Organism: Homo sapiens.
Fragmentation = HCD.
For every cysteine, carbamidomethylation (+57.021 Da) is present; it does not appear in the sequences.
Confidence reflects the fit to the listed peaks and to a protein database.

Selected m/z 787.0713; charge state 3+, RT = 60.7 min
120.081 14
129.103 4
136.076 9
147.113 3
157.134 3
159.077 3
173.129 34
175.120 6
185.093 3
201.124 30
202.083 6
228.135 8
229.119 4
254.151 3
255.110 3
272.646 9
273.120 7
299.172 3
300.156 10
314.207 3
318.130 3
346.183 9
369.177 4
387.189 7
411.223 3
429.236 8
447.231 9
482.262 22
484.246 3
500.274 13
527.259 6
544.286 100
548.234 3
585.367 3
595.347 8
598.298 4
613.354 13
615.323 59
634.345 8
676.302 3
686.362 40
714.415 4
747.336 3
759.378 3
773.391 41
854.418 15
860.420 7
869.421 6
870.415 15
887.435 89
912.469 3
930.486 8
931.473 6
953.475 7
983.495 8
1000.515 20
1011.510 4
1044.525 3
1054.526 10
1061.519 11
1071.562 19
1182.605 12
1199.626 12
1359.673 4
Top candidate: SLLDALTTDMVQAINSAAPTGGGR (secure)
Modified residues: none
Elemental formula: C98H167N29O36S
Error: +3.0 ppm
Source protein: SPARC-related modular calcium-binding protein 1 (SMOC1, Q9H4F8)
Taxon: Homo sapiens
Order taken from the database: S1-L2, T8-D9
Interpreted peaks:
544.29 y(6)
887.44 y(10)
615.32 y(7)
773.39 y(9)
686.36 y(8)
173.13 a(2)
201.12 b(2)
482.26 b(5)-H2O
1000.52 y(11)
1071.56 y(12)
870.42 y(10)-NH3
500.27 b(5)
613.35 b(6)
1182.61 y(13)-NH3
1199.63 y(13)
1061.52 b(10)
300.16 internal LDA
1054.53 y(12)-NH3
447.23 y(5)
346.18 y(4)
272.65 y(6)^2
429.24 b(4)
983.50 y(11)-NH3
595.35 b(6)-H2O
930.49 b(9)
228.14 internal VQ
273.12 internal NSA
202.08 internal NS
869.42 y(10)-H2O
527.26 y(6)-NH3
175.12 y(1)
229.12 internal LD
714.42 b(7)
1359.67 b(13)
598.30 y(7)-NH3
299.17 internal VQA
314.21 b(3)
411.22 b(4)-H2O
318.13 internal TTD
912.47 b(9)-H2O
255.11 internal NSA-H2O
159.08 internal SA